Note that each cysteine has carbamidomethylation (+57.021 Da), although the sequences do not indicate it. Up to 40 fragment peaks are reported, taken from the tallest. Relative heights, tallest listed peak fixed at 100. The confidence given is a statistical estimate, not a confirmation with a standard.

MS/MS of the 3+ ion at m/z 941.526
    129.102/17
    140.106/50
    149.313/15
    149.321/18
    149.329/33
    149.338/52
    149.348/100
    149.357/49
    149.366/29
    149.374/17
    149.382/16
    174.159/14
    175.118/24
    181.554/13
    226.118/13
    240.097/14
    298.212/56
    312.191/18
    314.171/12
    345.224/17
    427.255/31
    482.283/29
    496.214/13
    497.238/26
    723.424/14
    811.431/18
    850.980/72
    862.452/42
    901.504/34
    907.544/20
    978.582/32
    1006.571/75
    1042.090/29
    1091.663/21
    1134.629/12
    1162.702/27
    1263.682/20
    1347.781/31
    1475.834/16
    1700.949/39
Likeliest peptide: LK(prop)EQGQAPITPQQGQALAK(prop)QIHAVR (0.90)
Formula: C124H208N38O37
Monoisotopic mass: 2821.5563 Da
Matched intensity: 54%
Bond coverage: 17 of 24
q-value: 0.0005
Protein: Rho-related GTP-binding protein RhoG (RHOG, P84095)
Taxon: Homo sapiens
Neutral mass: 2821.556 Da
Order not fixed by the main ion series: L1-K2, G5-Q6, P8-I9, P11-Q12, G14-Q15, Q20-I21, A23-V24
What each peak is:
    129.102/17 ?
    140.106/50 ?
    149.313/15 ?
    149.321/18 ?
    149.329/33 ?
    149.338/52 ?
    149.348/100 ?
    149.357/49 ?
    149.366/29 ?
    149.374/17 ?
    149.382/16 ?
    174.159/14 ?
    175.118/24 y1
    181.554/13 ?
    226.118/13 internal PQ
    240.097/14 ?
    298.212/56 b2
    312.191/18 internal PIT
    314.171/12 internal K(prop)E
    345.224/17 y3
    427.255/31 b3
    482.283/29 y4
    496.214/13 ?
    497.238/26 ?
    723.424/14 y6
    811.431/18 b7
    850.980/72 y15^2
    862.452/42 ?
    901.504/34 y16^2
    907.544/20 y7
    978.582/32 y8
    1006.571/75 y18^2
    1042.090/29 y19^2
    1091.663/21 y9
    1134.629/12 y21^2
    1162.702/27 y10
    1263.682/20 ?
    1347.781/31 y12
    1475.834/16 y13
    1700.949/39 y15

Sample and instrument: Species listed for the study: Escherichia coli and Homo sapiens. Conditions of this sample: strain: A549; material: cells; treatment: 4% formaldehyde fixation; dose: 1 mM labeling reagent; time: 30 min labeling; medium: Ham's F-12K with 10% FBS. Digest: trypsin. Instrument = Orbitrap Eclipse; fragmentation = HCD.